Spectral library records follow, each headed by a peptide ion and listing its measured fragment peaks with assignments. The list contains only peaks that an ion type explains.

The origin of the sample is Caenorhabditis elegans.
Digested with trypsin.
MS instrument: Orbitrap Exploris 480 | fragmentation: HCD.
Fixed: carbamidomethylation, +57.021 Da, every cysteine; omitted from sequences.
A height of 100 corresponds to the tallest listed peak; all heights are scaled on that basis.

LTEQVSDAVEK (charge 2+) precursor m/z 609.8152
{129.10, 28} y1-H2O;
{130.09, 11} y1-NH3;
{147.11, 37} y1;
{187.14, 39} a2;
{197.13, 34} b2-H2O;
{215.14, 32} b2;
{276.16, 21} y2;
{326.17, 16} b3-H2O;
{446.26, 24} y4;
{472.24, 12} b4;
{561.28, 20} y5;
{648.31, 100} y6;
{747.38, 60} y7;
{858.42, 22} y8-NH3;
{875.44, 44} y8;
{986.47, 14} y9-H2O;
{1004.49, 55} y9;
{1105.55, 29} y10
How sure: 99%

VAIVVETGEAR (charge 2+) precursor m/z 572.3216
{143.12, 17} a2;
{157.13, 5} internal-AI-CO;
{171.11, 42} b2;
{171.15, 4} internal-VV-CO;
{175.12, 14} y1;
{185.13, 5} internal-AI;
{185.16, 17} internal-IV-CO;
{199.14, 5} internal-VV;
{201.09, 3} internal-EA;
{201.12, 4} internal-VE-CO;
{213.16, 15} internal-IV;
{229.12, 5} internal-VE;
{246.15, 8} y2;
{284.20, 51} b3;
{312.23, 3} internal-IVV;
{355.27, 9} a4;
{383.26, 15} b4;
{432.22, 10} y4;
{533.27, 25} y5;
{644.30, 4} y6-H2O;
{662.31, 49} y6;
{761.37, 100} y7;
{860.44, 68} y8;
{973.53, 21} y9;
{1044.56, 7} y10
How sure: 99%

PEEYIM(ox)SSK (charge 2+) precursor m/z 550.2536
{129.10, 37} y1-H2O;
{130.09, 12} y1-NH3;
{136.08, 8} imm. Y;
{147.11, 27} y1;
{199.11, 100} a2;
{227.10, 74} b2;
{234.15, 9} y2;
{321.17, 22} y3;
{356.14, 36} b3;
{404.21, 16} y4-CH4SO;
{468.21, 21} y4;
{491.21, 6} a4;
{517.30, 10} y5-CH4SO;
{518.25, 42} prec-CH4SO++;
{519.20, 15} b4;
{535.24, 5} internal-EEYI;
{581.29, 20} y5;
{680.36, 20} y6-CH4SO;
{744.36, 35} y6;
{809.40, 45} y7-CH4SO;
{855.39, 12} y7-H2O;
{873.40, 68} y7;
{938.44, 44} y8-CH4SO;
{1002.44, 67} y8
How sure: 99%